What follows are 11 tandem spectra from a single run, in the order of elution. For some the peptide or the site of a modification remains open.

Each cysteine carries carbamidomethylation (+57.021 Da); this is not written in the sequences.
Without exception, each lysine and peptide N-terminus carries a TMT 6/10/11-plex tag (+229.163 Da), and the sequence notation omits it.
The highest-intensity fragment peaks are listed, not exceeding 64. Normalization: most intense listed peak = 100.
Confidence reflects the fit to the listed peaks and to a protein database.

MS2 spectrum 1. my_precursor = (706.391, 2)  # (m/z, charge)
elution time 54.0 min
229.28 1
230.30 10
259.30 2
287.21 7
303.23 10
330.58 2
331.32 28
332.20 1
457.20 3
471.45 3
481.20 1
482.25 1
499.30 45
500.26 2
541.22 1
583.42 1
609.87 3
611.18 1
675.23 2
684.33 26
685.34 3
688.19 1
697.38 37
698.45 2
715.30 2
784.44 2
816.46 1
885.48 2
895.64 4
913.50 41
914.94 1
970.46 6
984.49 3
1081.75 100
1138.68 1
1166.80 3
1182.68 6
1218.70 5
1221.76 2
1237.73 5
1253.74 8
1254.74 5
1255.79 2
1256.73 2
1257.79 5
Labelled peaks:
| m/z | ion |
|---|---|
| 303.23 | a1 |
| 331.32 | b1 |
| 457.20 | y9++ |
| 471.45 | a3 |
| 499.30 | y5 or b3 |
| 784.44 | b6 |
| 885.48 | a7 |
| 913.50 | y9 |
| 970.46 | b8 |
| 984.49 | y10 |
| 1081.75 | y11 |
| 1166.80 | b10 |
| 1237.73 | b11 |
ID: TPAPTSQ[+0.9840]GPVAR
P(correct): 40%
Also possible: nothing close

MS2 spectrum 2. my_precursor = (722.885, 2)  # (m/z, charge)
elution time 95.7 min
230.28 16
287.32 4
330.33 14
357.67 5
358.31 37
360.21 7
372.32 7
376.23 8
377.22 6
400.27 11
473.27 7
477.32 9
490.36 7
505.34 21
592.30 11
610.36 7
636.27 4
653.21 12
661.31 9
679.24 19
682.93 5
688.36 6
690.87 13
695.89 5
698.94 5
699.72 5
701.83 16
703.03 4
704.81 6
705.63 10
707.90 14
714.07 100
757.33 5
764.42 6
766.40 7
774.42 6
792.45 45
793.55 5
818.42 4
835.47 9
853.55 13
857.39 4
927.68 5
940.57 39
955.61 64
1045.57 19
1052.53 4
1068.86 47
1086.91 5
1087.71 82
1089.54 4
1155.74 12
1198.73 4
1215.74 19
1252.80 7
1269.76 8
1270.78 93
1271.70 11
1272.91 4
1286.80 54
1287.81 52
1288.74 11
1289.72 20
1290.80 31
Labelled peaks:
| m/z | ion |
|---|---|
| 330.33 | a1 |
| 358.31 | b1 |
| 360.21 | y3-NH3 |
| 377.22 | y3 |
| 473.27 | y4-NH3 |
| 477.32 | a2 |
| 490.36 | y4 |
| 505.34 | b2 |
| 592.30 | b3 |
| 661.31 | b4-H2O |
| 714.07 | precursor-H2O++ |
| 766.40 | y6 |
| 792.45 | b5 |
| 793.55 | b5 13C |
| 835.47 | y7-H2O |
| 853.55 | y7 |
| 927.68 | a6 |
| 940.57 | y8 |
| 955.61 | b6 |
| 1068.86 | b7 |
| 1087.71 | y9 |
| 1155.74 | b8 |
| 1252.80 | b9-H2O |
| 1270.78 | b9 |
| 1271.70 | b9 13C |
ID: QFSSLYLSDR
P(correct): 99%
Also possible: nothing close
Mods: only the fixed ones | Cleavage: one end was not made by the enzyme

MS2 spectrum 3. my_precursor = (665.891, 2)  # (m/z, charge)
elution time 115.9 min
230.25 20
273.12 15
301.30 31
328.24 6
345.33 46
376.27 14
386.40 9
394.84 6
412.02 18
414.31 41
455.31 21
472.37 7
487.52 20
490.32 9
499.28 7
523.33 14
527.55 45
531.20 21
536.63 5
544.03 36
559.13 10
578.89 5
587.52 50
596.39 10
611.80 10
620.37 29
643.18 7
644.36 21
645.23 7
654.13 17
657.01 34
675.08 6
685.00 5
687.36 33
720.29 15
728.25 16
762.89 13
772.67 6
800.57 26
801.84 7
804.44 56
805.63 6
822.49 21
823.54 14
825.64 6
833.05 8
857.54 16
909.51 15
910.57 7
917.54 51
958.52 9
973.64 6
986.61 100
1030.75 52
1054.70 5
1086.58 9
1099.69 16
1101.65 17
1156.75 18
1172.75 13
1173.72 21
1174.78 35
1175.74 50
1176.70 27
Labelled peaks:
| m/z | ion |
|---|---|
| 273.12 | a1 |
| 301.30 | b1 |
| 328.24 | y3-NH3 |
| 345.33 | y3 |
| 386.40 | a2 |
| 414.31 | b2 |
| 527.55 | b3 |
| 531.20 | y5 |
| 644.36 | y6 |
| 645.23 | y6 13C |
| 657.01 | precursor-H2O++ |
| 687.36 | b4 |
| 800.57 | b5 |
| 804.44 | y7 |
| 805.63 | y7 13C |
| 857.54 | b6 |
| 917.54 | y8 |
| 986.61 | b7 |
| 1030.75 | y9 |
| 1099.69 | b8 |
| 1156.75 | b9 |
ID: ALLCLGEIGR
P(correct): 99%
Also possible: nothing close
Mods: only the fixed ones | Cleavage: one end was not made by the enzyme

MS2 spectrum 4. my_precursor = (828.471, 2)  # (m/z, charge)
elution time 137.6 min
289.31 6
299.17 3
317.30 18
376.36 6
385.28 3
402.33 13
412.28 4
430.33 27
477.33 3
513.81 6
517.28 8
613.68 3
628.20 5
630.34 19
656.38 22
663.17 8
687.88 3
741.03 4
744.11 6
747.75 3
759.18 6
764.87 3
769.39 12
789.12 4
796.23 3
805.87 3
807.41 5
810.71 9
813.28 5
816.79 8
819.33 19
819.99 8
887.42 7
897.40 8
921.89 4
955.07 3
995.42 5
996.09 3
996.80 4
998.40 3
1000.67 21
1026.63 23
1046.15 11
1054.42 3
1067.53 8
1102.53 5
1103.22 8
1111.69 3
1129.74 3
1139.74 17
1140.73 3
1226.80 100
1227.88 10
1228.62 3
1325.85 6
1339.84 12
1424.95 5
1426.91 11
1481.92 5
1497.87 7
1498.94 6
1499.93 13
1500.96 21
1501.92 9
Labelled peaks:
| m/z | ion |
|---|---|
| 289.31 | a1 |
| 317.30 | b1 |
| 402.33 | a2 |
| 412.28 | b2-H2O |
| 430.33 | b2 |
| 517.28 | y4 |
| 630.34 | y5 |
| 656.38 | b4 |
| 769.39 | b5 |
| 819.33 | precursor-H2O++ |
| 887.42 | y7 |
| 897.40 | b6 |
| 1000.67 | y8 |
| 1026.63 | b7 |
| 1129.74 | y9 |
| 1139.74 | b8 |
| 1140.73 | b8 13C |
| 1226.80 | y10 |
| 1227.88 | y10 13C |
| 1325.85 | b9 |
| 1339.84 | y11 |
| 1424.95 | b10 |
| 1481.92 | b11 |
ID: SLPQ[+0.9840]LQELWVGR
P(correct): 99%
Also possible: nothing close
Mods: deamidation on Q4

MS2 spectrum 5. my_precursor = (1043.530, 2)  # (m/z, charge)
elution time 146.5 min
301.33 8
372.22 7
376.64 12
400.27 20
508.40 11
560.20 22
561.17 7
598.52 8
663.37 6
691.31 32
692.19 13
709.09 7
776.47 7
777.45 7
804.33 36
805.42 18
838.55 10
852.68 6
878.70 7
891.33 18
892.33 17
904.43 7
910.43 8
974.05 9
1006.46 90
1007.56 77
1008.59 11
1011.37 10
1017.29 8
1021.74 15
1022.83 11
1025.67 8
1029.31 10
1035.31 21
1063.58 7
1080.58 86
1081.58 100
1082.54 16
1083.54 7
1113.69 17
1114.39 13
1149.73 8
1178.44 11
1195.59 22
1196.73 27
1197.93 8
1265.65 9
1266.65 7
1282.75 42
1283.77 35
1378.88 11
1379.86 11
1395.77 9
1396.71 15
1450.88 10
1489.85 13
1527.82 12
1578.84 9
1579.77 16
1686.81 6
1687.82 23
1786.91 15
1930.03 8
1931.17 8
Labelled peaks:
| m/z | ion |
|---|---|
| 301.33 | b1 |
| 372.22 | a2 |
| 400.27 | b2 |
| 508.40 | y4 |
| 560.20 | b3 |
| 561.17 | b3 13C |
| 598.52 | y11++ |
| 663.37 | a4 |
| 691.31 | b4 |
| 692.19 | b4 13C |
| 776.47 | a5 |
| 804.33 | b5 |
| 805.42 | b5 13C |
| 891.33 | b6 |
| 1006.46 | b7 |
| 1035.31 | precursor-NH3++ |
| 1063.58 | y10-NH3 |
| 1080.58 | y10 |
| 1178.44 | y11-NH3 |
| 1195.59 | y11 |
| 1265.65 | b10 |
| 1266.65 | b10 13C |
| 1282.75 | y12 |
| 1283.77 | y12 13C |
| 1395.77 | y13 |
| 1578.84 | b13 |
| 1686.81 | y15 |
ID: AVCMISN[+0.9840]STAIAEVFSR
P(correct): 99%
Also possible: nothing close
Mods: deamidation on N7

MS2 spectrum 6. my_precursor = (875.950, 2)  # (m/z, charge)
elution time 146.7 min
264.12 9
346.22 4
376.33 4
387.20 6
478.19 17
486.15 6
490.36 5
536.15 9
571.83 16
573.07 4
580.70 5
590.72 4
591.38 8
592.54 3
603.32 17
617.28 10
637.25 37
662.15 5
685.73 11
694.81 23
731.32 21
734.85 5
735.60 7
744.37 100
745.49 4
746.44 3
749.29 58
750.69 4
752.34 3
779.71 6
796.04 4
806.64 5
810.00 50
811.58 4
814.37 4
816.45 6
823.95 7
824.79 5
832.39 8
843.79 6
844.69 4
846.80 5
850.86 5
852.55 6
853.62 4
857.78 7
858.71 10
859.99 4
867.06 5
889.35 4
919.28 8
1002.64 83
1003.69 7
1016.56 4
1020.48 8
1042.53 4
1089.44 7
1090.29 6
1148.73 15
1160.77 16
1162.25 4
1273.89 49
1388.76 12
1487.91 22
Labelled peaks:
| m/z | ion |
|---|---|
| 264.12 | y2 |
| 346.22 | y3-NH3 |
| 478.19 | y4 |
| 490.36 | b2 |
| 591.38 | y5 |
| 592.54 | y5 13C |
| 603.32 | b3 |
| 662.15 | y6 |
| 731.32 | b4 |
| 749.29 | y7 |
| 814.37 | b5-H2O |
| 832.39 | b5 |
| 867.06 | precursor-H2O++ |
| 889.35 | b6 |
| 919.28 | y9 |
| 1002.64 | b7 |
| 1003.69 | b7 13C |
| 1020.48 | y10 |
| 1089.44 | b8 |
| 1090.29 | b8 13C |
| 1148.73 | y11 |
| 1160.77 | b9 |
| 1273.89 | b10 |
| 1388.76 | b11 |
| 1487.91 | b12 |
ID: EMIQTGISAIDVMN
P(correct): 99%
Also possible: nothing close
Mods: only the fixed ones | Cleavage: one end was not made by the enzyme

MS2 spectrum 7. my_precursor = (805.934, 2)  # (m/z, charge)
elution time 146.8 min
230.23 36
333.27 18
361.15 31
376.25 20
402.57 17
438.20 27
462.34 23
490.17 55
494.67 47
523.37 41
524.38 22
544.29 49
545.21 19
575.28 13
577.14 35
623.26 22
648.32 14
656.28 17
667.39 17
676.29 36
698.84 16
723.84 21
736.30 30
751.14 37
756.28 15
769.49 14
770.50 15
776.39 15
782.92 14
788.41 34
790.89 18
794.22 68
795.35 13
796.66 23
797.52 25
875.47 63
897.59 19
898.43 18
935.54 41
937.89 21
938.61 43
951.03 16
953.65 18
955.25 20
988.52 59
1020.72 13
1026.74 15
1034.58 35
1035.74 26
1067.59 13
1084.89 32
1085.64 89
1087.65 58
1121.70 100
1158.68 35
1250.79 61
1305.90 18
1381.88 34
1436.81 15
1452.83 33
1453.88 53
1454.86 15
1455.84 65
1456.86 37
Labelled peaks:
| m/z | ion |
|---|---|
| 333.27 | a1 |
| 361.15 | b1 |
| 462.34 | a2 |
| 490.17 | b2 |
| 623.26 | y5 |
| 648.32 | a4 |
| 676.29 | b4 |
| 736.30 | y6 |
| 776.39 | a5 |
| 875.47 | b6 |
| 935.54 | y8 |
| 988.52 | b7 |
| 1034.58 | y9 |
| 1035.74 | y9 13C |
| 1087.65 | b8 |
| 1121.70 | y10 |
| 1158.68 | b9 |
| 1250.79 | y11 |
| 1436.81 | b11 |
ID: MESVQALVAFMR
P(correct): 99%
Also possible: nothing close
Mods: only the fixed ones | Cleavage: one end was not made by the enzyme

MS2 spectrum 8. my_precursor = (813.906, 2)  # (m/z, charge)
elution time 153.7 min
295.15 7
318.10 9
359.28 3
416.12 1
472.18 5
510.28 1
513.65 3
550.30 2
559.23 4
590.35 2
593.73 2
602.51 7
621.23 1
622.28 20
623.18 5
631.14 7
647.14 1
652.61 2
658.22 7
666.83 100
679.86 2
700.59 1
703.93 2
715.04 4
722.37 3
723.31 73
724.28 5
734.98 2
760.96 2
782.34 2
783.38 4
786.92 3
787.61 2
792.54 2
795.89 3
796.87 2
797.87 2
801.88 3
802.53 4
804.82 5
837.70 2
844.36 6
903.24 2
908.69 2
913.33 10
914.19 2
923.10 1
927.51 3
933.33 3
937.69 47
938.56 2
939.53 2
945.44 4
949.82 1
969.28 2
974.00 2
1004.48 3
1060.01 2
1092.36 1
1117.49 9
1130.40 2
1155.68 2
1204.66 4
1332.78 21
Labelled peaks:
| m/z | ion |
|---|---|
| 295.15 | y2 |
| 359.28 | b1 |
| 472.18 | b2 |
| 658.22 | b3 |
| 783.38 | y7 |
| 804.82 | precursor-H2O++ |
| 844.36 | b5 |
| 969.28 | y9 |
| 1004.48 | b6 |
| 1117.49 | b7 |
| 1204.66 | b8 |
| 1332.78 | b10 |
ID: ELWGECLSGALY
P(correct): 90%
Also possible: nothing close
Mods: only the fixed ones | Cleavage: one end was not made by the enzyme

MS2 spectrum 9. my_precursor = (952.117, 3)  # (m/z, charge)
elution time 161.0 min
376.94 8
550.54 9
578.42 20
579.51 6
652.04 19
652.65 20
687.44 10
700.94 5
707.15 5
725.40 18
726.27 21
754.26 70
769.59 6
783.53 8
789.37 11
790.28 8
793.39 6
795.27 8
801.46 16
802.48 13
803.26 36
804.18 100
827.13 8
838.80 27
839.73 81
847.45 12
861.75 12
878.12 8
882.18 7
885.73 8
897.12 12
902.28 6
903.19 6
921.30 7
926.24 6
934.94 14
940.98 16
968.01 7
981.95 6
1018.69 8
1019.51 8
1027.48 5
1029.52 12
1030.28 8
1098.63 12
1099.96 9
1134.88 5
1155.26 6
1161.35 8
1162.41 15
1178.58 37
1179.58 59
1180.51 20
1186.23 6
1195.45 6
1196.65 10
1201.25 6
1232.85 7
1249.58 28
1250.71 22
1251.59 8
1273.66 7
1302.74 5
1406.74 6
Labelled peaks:
| m/z | ion |
|---|---|
| 578.42 | b9++ |
| 652.04 | b10++ |
| 687.44 | b4 |
| 754.26 | b12++ |
| 783.53 | b5-H2O |
| 801.46 | b5 |
| 803.26 | b13++ |
| 838.80 | b14++ |
| 1027.48 | b7 |
| 1098.63 | b8 |
| 1178.58 | y12 |
| 1249.58 | y13 |
| 1250.71 | y13 13C |
| 1302.74 | b10 |
ID: LCALNPEAGFFGVAPGTSNESNGNAM
P(correct): 90%
Also possible: nothing close
Mods: only the fixed ones | Cleavage: one end was not made by the enzyme

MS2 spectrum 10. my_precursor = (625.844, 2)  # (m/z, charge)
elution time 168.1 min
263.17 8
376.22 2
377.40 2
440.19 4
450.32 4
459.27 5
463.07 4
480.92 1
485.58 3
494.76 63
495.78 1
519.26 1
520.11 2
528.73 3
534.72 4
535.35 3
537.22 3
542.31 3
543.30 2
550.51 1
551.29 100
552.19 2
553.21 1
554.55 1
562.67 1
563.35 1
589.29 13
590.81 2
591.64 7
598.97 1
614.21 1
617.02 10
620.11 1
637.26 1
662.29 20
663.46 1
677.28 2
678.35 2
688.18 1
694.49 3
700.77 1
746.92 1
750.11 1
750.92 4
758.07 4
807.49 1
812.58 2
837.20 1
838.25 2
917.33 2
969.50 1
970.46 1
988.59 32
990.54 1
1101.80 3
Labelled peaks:
| m/z | ion |
|---|---|
| 263.17 | y2 |
| 535.35 | a2 |
| 589.29 | y6 |
| 617.02 | precursor-H2O++ |
| 662.29 | b3 |
| 663.46 | b3 13C |
| 917.33 | b6 |
| 988.59 | b7 |
| 1101.80 | b8 |
ID: FWVPSAALM
P(correct): 99%
Also possible: nothing close
Mods: only the fixed ones | Cleavage: one end was not made by the enzyme

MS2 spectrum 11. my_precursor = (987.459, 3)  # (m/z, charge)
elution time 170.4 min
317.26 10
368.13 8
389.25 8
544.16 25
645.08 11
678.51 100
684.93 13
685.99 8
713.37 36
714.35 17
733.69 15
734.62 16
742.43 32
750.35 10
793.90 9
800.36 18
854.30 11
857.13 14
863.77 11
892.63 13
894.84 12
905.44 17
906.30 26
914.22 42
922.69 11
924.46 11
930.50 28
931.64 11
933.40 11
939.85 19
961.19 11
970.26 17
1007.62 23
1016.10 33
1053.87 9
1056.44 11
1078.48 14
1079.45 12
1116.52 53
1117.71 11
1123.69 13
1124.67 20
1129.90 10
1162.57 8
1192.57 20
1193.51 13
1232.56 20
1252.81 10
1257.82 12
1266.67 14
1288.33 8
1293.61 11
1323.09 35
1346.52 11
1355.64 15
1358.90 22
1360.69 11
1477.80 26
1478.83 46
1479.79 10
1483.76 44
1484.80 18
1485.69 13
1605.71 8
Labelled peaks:
| m/z | ion |
|---|---|
| 317.26 | y4 or b1 |
| 544.16 | b4 |
| 678.51 | b11++ |
| 713.37 | y7 |
| 714.35 | y7 13C |
| 742.43 | b12++ |
| 906.30 | b7 |
| 914.22 | b15-H2O++ |
| 930.50 | y9 |
| 931.64 | y9 13C |
| 1007.62 | b8 |
| 1016.10 | b16++ |
| 1078.48 | b9 |
| 1079.45 | b9 13C |
| 1116.52 | y10 |
| 1117.71 | y10 13C |
| 1124.67 | b18++ |
| 1192.57 | b10 |
| 1193.51 | b10 13C |
| 1323.09 | b21++ |
| 1355.64 | b11 |
| 1477.80 | y13 |
| 1483.76 | b12 |
| 1484.80 | b12 13C |
| 1605.71 | y14 |
ID: SGGISCDTANYQPTYWGCPWLAGGL
P(correct): 90%
Also possible: nothing close
Mods: only the fixed ones | Cleavage: one end was not made by the enzyme

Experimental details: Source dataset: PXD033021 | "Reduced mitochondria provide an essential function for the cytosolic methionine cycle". Organism of origin: Paratrimastix pyriformis. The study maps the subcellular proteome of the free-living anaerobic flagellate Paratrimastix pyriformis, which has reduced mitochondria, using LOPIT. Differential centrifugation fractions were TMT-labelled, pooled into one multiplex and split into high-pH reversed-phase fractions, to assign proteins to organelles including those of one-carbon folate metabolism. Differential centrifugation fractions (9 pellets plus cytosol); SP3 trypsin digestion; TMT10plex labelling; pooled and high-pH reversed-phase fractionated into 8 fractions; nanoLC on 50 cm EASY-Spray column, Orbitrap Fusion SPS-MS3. The sample: material: cells; tmt channels: differential centrifugation subcellular fractions (LOPIT). Proteins were digested with trypsin. Fragmentation by CID; spectra measured on Orbitrap Fusion. Low-resolution MS/MS; allow 0.5 m/z on fragment masses.